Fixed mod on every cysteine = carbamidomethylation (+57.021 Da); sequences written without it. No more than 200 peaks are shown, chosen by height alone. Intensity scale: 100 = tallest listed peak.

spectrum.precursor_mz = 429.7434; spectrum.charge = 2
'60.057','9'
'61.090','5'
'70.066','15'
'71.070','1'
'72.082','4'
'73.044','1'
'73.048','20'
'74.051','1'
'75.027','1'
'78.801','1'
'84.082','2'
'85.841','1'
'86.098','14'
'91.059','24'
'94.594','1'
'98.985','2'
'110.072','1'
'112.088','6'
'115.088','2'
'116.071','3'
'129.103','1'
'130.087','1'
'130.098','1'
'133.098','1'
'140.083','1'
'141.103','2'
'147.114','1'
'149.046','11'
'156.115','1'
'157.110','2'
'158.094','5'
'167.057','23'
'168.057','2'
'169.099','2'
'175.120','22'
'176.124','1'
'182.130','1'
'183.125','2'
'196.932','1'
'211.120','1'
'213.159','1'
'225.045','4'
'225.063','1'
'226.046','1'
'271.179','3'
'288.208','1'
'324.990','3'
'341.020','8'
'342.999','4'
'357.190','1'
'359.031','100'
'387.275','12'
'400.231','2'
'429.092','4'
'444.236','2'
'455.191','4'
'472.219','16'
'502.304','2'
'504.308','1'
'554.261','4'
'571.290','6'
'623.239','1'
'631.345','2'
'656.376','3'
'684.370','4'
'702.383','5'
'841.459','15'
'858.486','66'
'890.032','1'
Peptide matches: {"RAEDVLR": "99%"}
PTMs: none
Elemental formula: C35H63N13O12
Precursor error: +0.4 ppm
Bond coverage: 6 of 6
Ions assigned:
175.120 y1
288.208 y2
387.275 y3
502.304 y4
631.345 y5
702.383 y6
357.190 b3
472.219 b4
571.290 b5
684.370 b6
157.110 y1-H2O
158.094 y1-NH3
271.179 y2-NH3
211.120 b2-NH3
455.191 b4-NH3
554.261 b5-NH3
656.376 a6
858.486 parent
72.082 imm. V
86.098 imm. L/I
112.088 imm. R-NH3
176.124 y1 M+1

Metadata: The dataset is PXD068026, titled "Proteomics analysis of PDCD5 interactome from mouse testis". The biological material was derived from Mus musculus. Conditions of this sample: material: testis; genotype: wild type; extract: PDCD5 immunoprecipitate. Digested with trypsin. Recorded on Q Exactive Plus. The software merged each recognised isotope cluster into one peak at charge 1.